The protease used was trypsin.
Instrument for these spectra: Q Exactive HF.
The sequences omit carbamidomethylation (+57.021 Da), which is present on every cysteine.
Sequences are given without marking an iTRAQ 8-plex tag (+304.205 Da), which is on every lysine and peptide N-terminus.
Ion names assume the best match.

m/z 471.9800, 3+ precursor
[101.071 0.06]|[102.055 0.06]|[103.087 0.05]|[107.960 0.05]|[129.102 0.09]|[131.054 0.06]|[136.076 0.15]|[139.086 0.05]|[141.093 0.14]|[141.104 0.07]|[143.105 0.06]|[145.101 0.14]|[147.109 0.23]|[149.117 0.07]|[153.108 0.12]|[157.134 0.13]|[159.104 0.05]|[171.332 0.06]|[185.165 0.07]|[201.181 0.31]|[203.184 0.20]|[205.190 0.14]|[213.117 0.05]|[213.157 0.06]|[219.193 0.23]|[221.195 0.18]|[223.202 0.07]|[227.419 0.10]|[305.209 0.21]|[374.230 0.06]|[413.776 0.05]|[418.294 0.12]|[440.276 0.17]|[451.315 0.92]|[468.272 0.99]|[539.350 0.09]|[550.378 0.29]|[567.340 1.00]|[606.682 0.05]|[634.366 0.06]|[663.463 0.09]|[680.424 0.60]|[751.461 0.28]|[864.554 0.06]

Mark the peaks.
451.315: y_1, 550.378: y_2, 663.463: y_3, 468.272: b_1, 567.340: b_2, 680.424: b_3, 751.461: b_4, 440.276: a_1, 539.350: a_2, 185.165: internal VL-CO, 213.157: internal VL, 136.076: immonium Y, 305.209: tag ion

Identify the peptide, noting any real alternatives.
1) YVLALVK, probability 98%

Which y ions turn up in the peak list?
y1, y2 and y3.

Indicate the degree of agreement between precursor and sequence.
The error is -2.5 ppm, given a calculated m/z of 471.9812.

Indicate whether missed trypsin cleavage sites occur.
It has none.

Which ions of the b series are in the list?
b1, b2, b3 and b4.